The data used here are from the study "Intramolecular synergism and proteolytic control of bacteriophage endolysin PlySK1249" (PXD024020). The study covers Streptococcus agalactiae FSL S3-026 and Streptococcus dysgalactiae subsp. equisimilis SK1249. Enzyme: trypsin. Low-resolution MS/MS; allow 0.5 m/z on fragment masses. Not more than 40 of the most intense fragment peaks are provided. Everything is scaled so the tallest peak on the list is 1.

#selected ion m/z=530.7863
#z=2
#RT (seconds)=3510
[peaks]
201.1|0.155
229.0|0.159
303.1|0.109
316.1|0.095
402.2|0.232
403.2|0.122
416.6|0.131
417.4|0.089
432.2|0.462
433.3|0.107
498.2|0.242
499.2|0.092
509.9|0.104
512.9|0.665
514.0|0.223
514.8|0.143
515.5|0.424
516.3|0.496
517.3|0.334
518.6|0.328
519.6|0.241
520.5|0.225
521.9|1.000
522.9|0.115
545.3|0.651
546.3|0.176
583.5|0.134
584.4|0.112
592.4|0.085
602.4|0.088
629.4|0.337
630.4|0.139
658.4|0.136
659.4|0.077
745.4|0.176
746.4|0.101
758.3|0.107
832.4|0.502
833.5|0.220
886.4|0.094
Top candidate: DLSSLIEQR
ID confidence: near certain
Modifications: none; Chemical formula: C44H77N13O17; Theoretical neutral mass: 1059.5560 Da; Intensity explained: 61%; Backbone bonds with an ion: 7 of 8; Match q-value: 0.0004; Stretches of unproven order: D1-L2
Peaks accounted for:
ion	m/z
y2	303.1
y3	432.2
y4	545.3
y5	658.4
y6	745.4
y7	832.4
y7^2	416.6
b2	229.0
b3	316.1
b5	516.3
b6	629.4
b7	758.3
b8	886.4
b5-18	498.2
a2	201.1
prec-18^2	521.9
y3 isotope	433.3
b5-18 isotope	499.2
y4 isotope	546.3
b6 isotope	630.4
y5 isotope	659.4
y6 isotope	746.4
y7 isotope	833.5